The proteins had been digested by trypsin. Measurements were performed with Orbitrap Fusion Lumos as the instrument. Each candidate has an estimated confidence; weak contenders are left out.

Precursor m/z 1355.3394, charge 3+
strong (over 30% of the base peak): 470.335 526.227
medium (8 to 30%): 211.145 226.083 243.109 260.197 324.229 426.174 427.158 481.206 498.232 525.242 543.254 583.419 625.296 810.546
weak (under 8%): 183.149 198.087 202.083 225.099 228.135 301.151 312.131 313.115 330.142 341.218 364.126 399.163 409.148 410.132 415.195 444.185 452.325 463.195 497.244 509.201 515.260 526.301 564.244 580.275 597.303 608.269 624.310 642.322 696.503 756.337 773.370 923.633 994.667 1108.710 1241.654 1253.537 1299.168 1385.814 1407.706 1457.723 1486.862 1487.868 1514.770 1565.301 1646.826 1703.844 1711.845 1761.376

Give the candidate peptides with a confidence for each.
QNSNVVMYTLTTDDGRYDDEFLTNYNAINIIPLLK
Match confidence: 0.99
Other possibilities: nothing close

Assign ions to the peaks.
183.149 -> internal IP-CO; 202.083 -> internal NS; 211.145 -> internal IP; 225.099 -> b2-H2O; 226.083 -> b2-NH3; 228.135 -> internal IN; 243.109 -> b2; 260.197 -> y2; 301.151 -> internal SNV; 312.131 -> b3-H2O; 313.115 -> b3-NH3; 324.229 -> internal IIP; 330.142 -> b3; 341.218 -> internal INI; 415.195 -> internal NSNV; 426.174 -> b4-H2O; 427.158 -> b4-NH3; 444.185 -> b4; 452.325 -> y4-H2O; 463.195 -> internal NYNA; 470.335 -> y4; 515.260 -> a5; 525.242 -> b5-H2O; 526.227 -> b5-NH3; 543.254 -> b5; 583.419 -> y5; 624.310 -> b6-H2O; 625.296 -> b6-NH3; 642.322 -> b6; 696.503 -> y6; 756.337 -> b7-NH3; 773.370 -> b7; 810.546 -> y7; 923.633 -> y8; 994.667 -> y9; 1108.710 -> y10; 1241.654 -> y21++; 1299.168 -> y22++; 1385.814 -> y12; 1457.723 -> y25++; 1486.862 -> y13; 1487.868 -> y13 isotope; 1711.845 -> y29++; 1761.376 -> y30++

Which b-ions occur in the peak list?
b2, b3, b4, b5, b6 and b7.